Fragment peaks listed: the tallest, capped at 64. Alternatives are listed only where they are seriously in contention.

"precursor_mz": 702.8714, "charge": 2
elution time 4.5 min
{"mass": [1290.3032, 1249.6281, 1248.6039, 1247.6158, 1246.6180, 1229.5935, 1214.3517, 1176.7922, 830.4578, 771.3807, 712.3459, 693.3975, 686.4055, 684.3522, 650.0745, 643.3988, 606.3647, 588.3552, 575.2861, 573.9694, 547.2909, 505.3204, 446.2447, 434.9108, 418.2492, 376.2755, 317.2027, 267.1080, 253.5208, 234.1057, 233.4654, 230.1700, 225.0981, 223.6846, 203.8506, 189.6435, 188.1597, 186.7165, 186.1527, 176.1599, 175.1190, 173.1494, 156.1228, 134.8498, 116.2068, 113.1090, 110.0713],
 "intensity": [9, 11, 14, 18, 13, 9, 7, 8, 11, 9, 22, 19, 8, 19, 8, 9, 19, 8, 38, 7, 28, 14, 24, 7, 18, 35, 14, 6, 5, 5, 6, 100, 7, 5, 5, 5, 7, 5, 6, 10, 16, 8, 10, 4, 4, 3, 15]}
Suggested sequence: (+229.16)-SEEHSTEK(+229.16)
Confidence: 99%
Modifications: a TMT 6/10/11-plex tag on the N-terminus and a TMT 6/10/11-plex tag on K8 | Chemical formula: C53[13C]8H99N13[15N]2O22 | Monoisotopic mass: 1403.7298 Da | Precursor mass error: -1.1 ppm | Share of listed intensity explained: 62% | Backbone bonds with an ion: 7 of 7 | Species: Pisum sativum | Observed mass: 1403.728 Da
Matched peaks: 230.1700 = tag ion | 575.2861 = b3 | 376.2755 = y1 | 547.2909 = a3 | 446.2447 = b2 | 712.3459 = b4 | 693.3975 = y4 | 684.3522 = a4 | 606.3647 = y3 | 418.2492 = a2 | 110.0713 = immonium H | 505.3204 = y2 | 317.2027 = b1 | 830.4578 = y5 | 588.3552 = y3-H2O | 225.0981 = int HS | 267.1080 = int EH

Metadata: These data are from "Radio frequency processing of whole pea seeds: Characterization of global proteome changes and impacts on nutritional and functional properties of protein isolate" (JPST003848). The sample was taken from Lathyrus oleraceus subsp. oleraceus. The sample: material: seed protein isolate. The enzyme used for digestion was trypsin. Acquired on Q Exactive with HCD.